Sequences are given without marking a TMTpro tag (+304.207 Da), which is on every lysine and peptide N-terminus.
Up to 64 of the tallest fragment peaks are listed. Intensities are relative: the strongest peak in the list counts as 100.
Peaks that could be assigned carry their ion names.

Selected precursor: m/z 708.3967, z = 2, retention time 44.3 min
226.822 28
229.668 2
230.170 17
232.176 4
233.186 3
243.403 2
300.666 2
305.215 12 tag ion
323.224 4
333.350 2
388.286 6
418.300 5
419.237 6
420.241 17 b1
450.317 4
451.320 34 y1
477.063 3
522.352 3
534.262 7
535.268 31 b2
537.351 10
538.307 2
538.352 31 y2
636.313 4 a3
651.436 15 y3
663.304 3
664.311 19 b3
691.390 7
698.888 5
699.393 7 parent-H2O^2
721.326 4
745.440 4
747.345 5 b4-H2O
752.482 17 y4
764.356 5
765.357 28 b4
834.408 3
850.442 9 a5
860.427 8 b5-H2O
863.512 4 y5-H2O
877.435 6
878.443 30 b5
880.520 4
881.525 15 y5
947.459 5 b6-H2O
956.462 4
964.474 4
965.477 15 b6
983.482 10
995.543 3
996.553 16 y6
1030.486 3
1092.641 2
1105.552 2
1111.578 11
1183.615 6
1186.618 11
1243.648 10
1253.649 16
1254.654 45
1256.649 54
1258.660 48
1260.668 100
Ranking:
* DDETLSK | almost certain
Mods: only the fixed ones
Calculated mass: 1414.7801 Da
Explained intensity: 40%
Measured neutral mass: 1414.779 Da

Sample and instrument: Digestion was done with trypsin. The instrument was Orbitrap Fusion Lumos.